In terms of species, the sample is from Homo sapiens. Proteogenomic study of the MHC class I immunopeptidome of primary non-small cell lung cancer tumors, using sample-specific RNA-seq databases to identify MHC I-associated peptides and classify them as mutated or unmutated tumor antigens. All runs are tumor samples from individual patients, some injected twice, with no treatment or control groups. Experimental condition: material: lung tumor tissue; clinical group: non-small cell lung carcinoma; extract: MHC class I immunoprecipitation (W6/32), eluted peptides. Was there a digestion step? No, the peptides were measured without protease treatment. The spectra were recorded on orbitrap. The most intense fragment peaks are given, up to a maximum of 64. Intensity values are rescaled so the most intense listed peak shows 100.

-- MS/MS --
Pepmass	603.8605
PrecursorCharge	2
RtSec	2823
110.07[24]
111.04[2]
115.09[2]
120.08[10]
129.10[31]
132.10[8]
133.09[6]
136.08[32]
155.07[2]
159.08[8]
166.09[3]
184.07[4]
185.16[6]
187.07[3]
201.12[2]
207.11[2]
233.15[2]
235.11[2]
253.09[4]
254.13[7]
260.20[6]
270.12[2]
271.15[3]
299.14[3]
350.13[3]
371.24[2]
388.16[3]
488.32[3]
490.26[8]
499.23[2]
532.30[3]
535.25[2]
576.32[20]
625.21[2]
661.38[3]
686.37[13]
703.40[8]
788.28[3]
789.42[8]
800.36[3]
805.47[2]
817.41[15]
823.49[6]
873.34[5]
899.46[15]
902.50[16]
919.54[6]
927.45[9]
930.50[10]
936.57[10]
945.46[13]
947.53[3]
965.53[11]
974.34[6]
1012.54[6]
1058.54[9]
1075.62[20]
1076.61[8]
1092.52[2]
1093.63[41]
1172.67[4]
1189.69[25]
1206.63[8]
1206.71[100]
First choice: NRIYRMIKL
Assignment confidence: very strong, 99%
Mods: none; Precursor error: -0.2 ppm; Bonds covered: 5 of 8
Interpreted peaks: y1+ (132.10), Imm-Y (136.08), b2-NH3+ (254.13), y2+ (260.20), b2+ (271.15), b5-NH3+ (686.37), b5+ (703.40), b6-NH3+ (817.41), y6+ (823.49), y7-NH3+ (919.54), b7-NH3+ (930.50), y7+ (936.57), b7+ (947.53), b8+ (1075.62), p+ (1206.71)